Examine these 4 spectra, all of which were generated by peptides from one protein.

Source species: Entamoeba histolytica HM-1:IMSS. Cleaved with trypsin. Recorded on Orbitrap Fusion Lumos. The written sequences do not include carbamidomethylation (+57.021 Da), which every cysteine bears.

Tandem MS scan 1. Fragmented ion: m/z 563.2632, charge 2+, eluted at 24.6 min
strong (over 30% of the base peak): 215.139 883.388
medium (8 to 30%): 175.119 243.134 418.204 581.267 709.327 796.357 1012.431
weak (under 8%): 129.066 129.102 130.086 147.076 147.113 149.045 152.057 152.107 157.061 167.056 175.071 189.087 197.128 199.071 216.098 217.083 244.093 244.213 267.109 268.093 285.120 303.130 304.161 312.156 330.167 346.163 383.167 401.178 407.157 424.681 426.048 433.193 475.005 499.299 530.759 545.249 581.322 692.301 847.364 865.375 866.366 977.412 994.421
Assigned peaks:
internal SS-CO 147.076
internal SS-H2O 157.061
internal SS 175.071
y1 175.119
internal ES-CO 189.087
internal ES-H2O 199.071
a2 215.139
internal SQ 216.098
internal ES 217.083
b2 243.134
internal NE 244.093
internal SSQ-H2O 285.120
internal SSQ 303.130
y2 304.161
b3-H2O 312.156
b3 330.167
y5-H2O²⁺ 346.163
y3-NH3 401.178
internal YNE 407.157
y3 418.204
y7-H2O²⁺ 433.193
y4 581.267
y5-NH3 692.301
y5 709.327
y6 796.357
y7-H2O 865.375
y7-NH3 866.366
y7 883.388
y8-H2O 994.421
y8 1012.431
Call: LESSQYNER
Assignment confidence: very strong

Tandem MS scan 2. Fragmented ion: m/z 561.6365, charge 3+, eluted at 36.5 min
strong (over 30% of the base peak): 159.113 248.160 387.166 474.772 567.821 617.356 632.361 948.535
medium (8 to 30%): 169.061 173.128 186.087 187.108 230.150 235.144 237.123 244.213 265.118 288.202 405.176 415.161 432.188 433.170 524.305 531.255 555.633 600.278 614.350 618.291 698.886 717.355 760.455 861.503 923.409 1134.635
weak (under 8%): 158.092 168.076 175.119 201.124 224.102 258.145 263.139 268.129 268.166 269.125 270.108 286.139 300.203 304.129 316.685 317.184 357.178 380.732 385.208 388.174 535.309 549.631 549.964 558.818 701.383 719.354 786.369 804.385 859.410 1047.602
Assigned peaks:
a2 158.092
internal VS-CO 159.113
b2-H2O 168.076
b2-NH3 169.061
internal TV-CO 173.128
b2 186.087
internal VS 187.108
internal TV 201.124
y2-H2O 230.150
internal YV-CO 235.144
internal TY-CO 237.123
y2 248.160
internal YV 263.139
internal TY 265.118
internal PST-H2O 268.129
b3-H2O 269.125
b3-NH3 270.108
internal PST 286.139
y6²⁺ 316.685
internal STK 317.184
y7²⁺ 380.732
internal PSTV 385.208
b4-H2O 432.188
b4-NH3 433.170
y9²⁺ 474.772
y10²⁺ 524.305
b5-H2O 531.255
y5 535.309
parent-H2O³⁺ 555.633
y11-H2O²⁺ 558.818
y11²⁺ 567.821
y6-H2O 614.350
y12²⁺ 617.356
b6-H2O 618.291
y6 632.361
y13²⁺ 698.886
b7-H2O 717.355
y7 760.455
b8-H2O 804.385
y8 861.503
y9 948.535
y10 1047.602
y11 1134.635
Call: QGTYVSVSTKPSTVTK
Assignment confidence: very strong

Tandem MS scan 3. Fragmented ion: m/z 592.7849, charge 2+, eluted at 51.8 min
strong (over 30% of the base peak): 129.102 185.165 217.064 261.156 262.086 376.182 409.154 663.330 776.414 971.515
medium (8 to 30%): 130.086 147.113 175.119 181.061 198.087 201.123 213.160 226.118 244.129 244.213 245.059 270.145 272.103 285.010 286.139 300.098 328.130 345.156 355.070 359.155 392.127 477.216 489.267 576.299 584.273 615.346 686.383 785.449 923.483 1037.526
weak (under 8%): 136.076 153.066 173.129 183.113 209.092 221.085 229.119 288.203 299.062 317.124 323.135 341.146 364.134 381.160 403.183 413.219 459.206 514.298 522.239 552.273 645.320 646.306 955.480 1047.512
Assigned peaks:
y1-H2O 129.102
y1-NH3 130.086
y1 147.113
internal IS-CO 173.129
internal IS-H2O 183.113
b2-CH4SO 198.087
internal IS 201.123
internal ID 229.119
y2-NH3 244.129
b2-NH3 245.059
y2 261.156
b2 262.086
b3-CH4SO 345.156
y3-NH3 359.155
y3 376.182
a3 381.160
b3-NH3 392.127
internal SSID 403.183
b3 409.154
y4 489.267
b4 522.239
y5 576.299
parent-NH3²⁺ 584.273
y6-H2O 645.320
y6-NH3 646.306
y6 663.330
y7 776.414
y8 923.483
y9 1037.526
Call: M(ox)NFISSIDNK
Assignment confidence: very strong
Likely co-fragmented peptide: LVGEVATPEIR [z=2] - y1 175.119, b2 213.160, y2 288.203, y4 514.298, y5 615.346, y6 686.383, y7 785.449, y9 971.515

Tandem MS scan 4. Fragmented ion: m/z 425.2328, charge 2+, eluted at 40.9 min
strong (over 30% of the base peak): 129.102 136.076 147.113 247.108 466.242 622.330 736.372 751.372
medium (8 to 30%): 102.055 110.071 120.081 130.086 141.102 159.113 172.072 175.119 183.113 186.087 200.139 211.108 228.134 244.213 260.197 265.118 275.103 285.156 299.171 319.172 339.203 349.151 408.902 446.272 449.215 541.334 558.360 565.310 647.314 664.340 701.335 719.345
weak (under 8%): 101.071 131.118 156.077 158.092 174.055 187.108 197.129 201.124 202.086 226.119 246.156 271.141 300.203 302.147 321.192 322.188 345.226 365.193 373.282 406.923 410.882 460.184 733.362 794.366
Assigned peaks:
imm(F) 120.081
y1-NH3 158.092
internal NG 172.072
y1 175.119
a2 200.139
b2-NH3 211.108
b2 228.134
internal NGV 271.141
b3 285.156
y3-NH3 302.147
y3 319.172
y4-NH3 449.215
y4 466.242
y5 565.310
y6 622.330
y7-NH3 719.345
y7 736.372
Call: INGVFGSR
Assignment confidence: very strong

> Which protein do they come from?
Galactokinase, putative (EHI_094100, C4LYJ7).

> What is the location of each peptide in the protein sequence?
QGTYVSVSTKPSTVTK (50-65), MNFISSIDNK (66-75), LESSQYNER (223-231), INGVFGSR (329-336).

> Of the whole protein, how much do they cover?
The coverage comes to 43 of 389 residues, or 11%.